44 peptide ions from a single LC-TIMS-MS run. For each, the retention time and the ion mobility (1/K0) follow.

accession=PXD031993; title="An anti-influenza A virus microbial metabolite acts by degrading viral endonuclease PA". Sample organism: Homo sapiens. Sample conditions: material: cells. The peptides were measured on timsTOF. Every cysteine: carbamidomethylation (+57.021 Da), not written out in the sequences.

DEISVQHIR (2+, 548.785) RT 19.6 min; 1/K0 = 0.897
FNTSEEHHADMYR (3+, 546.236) RT 11.4 min; 1/K0 = 0.867
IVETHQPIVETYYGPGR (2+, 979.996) RT 37.1 min; 1/K0 = 1.159
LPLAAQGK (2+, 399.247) RT 16.9 min; 1/K0 = 0.757
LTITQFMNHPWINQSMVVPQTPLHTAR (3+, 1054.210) RT 77.9 min; 1/K0 = 1.147
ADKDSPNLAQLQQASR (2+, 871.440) RT 26.9 min; 1/K0 = 1.079
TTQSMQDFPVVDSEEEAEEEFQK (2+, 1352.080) RT 63.8 min; 1/K0 = 1.340
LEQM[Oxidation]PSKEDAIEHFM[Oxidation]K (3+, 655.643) RT 22.2 min; 1/K0 = 0.936
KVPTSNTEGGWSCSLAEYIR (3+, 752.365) RT 57.9 min; 1/K0 = 0.907
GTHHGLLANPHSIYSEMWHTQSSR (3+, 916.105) RT 39.7 min; 1/K0 = 1.084
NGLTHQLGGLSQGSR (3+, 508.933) RT 23.2 min; 1/K0 = 0.795
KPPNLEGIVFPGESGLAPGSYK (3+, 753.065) RT 64.9 min; 1/K0 = 0.915
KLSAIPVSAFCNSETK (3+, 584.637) RT 42.8 min; 1/K0 = 0.822
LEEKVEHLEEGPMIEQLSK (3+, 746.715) RT 43.9 min; 1/K0 = 0.926
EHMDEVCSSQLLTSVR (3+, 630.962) RT 42.0 min; 1/K0 = 0.865
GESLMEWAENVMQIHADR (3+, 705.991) RT 84.5 min; 1/K0 = 0.929
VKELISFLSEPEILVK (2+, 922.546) RT 78.8 min; 1/K0 = 1.197
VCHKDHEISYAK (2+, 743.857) RT 7.1 min; 1/K0 = 1.028
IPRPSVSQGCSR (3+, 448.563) RT 11.6 min; 1/K0 = 0.760
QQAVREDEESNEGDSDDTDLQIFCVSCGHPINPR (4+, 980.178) RT 51.4 min; 1/K0 = 1.075
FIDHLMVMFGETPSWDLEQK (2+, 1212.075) RT 82.2 min; 1/K0 = 1.324
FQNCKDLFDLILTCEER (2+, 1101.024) RT 78.4 min; 1/K0 = 1.230
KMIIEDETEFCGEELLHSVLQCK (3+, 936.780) RT 77.8 min; 1/K0 = 1.126
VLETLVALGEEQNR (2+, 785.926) RT 58.3 min; 1/K0 = 1.057
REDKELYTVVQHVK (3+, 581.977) RT 25.6 min; 1/K0 = 0.900
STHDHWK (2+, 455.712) RT 5.9 min; 1/K0 = 0.794
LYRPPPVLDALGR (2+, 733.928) RT 54.3 min; 1/K0 = 1.036
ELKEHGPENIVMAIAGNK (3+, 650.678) RT 48.9 min; 1/K0 = 0.865
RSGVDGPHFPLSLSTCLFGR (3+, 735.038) RT 70.3 min; 1/K0 = 0.907
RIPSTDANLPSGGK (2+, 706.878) RT 17.7 min; 1/K0 = 0.992
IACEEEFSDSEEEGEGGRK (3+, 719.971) RT 19.2 min; 1/K0 = 0.948
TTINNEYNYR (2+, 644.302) RT 19.1 min; 1/K0 = 0.947
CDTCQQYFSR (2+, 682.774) RT 21.0 min; 1/K0 = 0.962
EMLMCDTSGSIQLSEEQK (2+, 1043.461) RT 48.2 min; 1/K0 = 1.212
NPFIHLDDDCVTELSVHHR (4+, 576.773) RT 47.8 min; 1/K0 = 0.830
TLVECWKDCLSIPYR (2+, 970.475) RT 63.3 min; 1/K0 = 1.187
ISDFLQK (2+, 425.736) RT 30.9 min; 1/K0 = 0.792
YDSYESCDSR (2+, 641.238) RT 9.3 min; 1/K0 = 0.935
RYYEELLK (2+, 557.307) RT 30.1 min; 1/K0 = 0.928
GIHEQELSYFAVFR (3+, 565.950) RT 64.9 min; 1/K0 = 0.861
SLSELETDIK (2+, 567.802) RT 40.1 min; 1/K0 = 0.911
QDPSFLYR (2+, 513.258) RT 46.6 min; 1/K0 = 0.847
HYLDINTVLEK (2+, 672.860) RT 48.6 min; 1/K0 = 1.006
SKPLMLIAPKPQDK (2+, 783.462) RT 29.2 min; 1/K0 = 1.082